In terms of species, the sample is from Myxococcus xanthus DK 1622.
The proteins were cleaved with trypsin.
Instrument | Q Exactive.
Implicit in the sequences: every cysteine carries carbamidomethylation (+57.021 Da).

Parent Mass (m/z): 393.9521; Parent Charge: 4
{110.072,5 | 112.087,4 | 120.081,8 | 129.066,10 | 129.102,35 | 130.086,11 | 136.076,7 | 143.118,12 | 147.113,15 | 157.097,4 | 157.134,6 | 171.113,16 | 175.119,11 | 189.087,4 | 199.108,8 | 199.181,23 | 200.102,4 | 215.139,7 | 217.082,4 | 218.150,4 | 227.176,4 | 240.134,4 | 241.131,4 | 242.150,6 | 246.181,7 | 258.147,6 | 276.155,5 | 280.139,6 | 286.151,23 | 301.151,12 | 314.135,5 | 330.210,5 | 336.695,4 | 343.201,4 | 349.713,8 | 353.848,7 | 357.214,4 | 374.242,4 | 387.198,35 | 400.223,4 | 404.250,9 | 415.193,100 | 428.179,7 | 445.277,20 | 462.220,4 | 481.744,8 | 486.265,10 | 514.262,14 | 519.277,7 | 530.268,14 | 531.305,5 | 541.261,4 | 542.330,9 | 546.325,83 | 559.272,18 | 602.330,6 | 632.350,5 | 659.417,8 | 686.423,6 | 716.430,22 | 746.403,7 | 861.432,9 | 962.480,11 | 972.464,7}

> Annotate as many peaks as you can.
147.11: y1 +K, 276.16: y2 +E, 404.25: y3 +K, 519.28: y4 +D, 746.40: y6 +NL, 861.43: y7 +D, 962.48: y8 +T, 481.74: y8^2+, 530.27: y9^2+ +P, 353.85: y9^3+, 286.15: b2 +RE, 415.19: b3 +E, 514.26: b4 +V, 129.10: y1-H2O, 130.09: y1-NH3, 258.15: y2-H2O, 387.20: a3, 486.27: a4, 314.14: PTD internal, 357.21: LDK internal, 428.18: PTDN internal, 541.26: PTDNL internal, 112.09: Imm-R-NH3

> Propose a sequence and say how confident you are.
* REEVPTDNLDKEK: near certain, 99%
Another precursor seems to contribute: AGITAQVK [z=2] - 129.07: b2, 242.15: b3, 246.18: y2, 374.24: y3, 445.28: y4, 546.33: y5, 716.43: y7